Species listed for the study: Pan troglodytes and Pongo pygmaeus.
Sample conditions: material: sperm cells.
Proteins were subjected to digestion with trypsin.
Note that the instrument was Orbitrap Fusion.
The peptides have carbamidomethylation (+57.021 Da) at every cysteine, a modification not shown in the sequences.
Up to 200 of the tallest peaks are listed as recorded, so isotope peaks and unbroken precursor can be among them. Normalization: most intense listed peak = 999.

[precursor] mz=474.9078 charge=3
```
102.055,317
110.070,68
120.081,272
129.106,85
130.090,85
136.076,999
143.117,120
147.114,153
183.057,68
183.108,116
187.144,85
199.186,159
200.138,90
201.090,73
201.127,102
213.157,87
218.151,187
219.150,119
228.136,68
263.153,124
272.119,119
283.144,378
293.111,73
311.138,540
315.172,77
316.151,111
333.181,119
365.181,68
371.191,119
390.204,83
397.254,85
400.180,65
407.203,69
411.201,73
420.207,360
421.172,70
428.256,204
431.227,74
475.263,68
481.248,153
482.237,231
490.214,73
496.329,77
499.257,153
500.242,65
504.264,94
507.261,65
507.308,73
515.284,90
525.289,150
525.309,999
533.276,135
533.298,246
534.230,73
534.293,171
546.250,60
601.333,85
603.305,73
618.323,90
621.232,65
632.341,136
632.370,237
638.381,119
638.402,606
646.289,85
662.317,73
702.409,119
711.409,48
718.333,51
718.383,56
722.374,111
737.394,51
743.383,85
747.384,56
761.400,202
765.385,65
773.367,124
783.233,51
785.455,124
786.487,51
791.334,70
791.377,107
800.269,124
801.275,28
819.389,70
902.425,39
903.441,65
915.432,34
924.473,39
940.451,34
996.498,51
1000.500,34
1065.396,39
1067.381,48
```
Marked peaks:
147.114  y1
218.151  y2
333.181  y3
420.207  y4
533.298  y5
632.370  y6
761.400  y7
924.473  y8
228.136  b2
499.257  b5
662.317  b6
791.377  b7
201.127  y2-17
315.172  y3-18
316.151  y3-17
515.284  y5-18
743.383  y7-18
481.248  b5-18
482.237  b5-17
773.367  b7-18
200.138  a2
102.055  imm. E
136.076  imm. Y
Top hit: QVAEAYEVLSDAK
P(correct): 99%
Mods: none | Elemental formula: C62H99N15O23 | Precursor error: -1.6 ppm | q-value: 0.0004 | Observed mass: 1421.702 Da